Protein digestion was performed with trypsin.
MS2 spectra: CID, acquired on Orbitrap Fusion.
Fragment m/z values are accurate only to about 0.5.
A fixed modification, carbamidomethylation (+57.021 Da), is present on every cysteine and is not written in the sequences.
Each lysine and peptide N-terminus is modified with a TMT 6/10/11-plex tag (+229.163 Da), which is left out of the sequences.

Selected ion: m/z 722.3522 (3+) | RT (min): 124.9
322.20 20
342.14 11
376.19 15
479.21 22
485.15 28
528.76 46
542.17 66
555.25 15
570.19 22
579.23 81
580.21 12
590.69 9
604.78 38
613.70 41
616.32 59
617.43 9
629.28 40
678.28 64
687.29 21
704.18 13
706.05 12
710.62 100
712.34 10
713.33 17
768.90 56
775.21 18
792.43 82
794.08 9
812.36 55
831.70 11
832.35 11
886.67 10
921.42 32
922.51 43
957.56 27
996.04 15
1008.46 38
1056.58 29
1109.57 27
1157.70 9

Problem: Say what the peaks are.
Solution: {"y2": 322.20, "y4": 542.17, "y5": 629.28, "y6": 792.43, "y7": 921.42, "y8": 1008.46, "y9": 1109.57, "y9²⁺": 555.25, "y10²⁺": 604.78, "b4": 616.32, "b5": 713.33, "b7": 957.56, "b8": 1056.58, "b8²⁺": 528.76, "b9": 1157.70, "b9²⁺": 579.23, "b11²⁺": 687.29, "b12²⁺": 768.90, "b13²⁺": 812.36, "b15²⁺": 922.51, "b16²⁺": 996.04, "b11-H2O²⁺": 678.28, "y3 or b3": 485.15, "y13²⁺ or y6-NH3": 775.21, "b4 isotope": 617.43}

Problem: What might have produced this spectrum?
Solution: GVVMPEDVTSEYSGYFR (99%)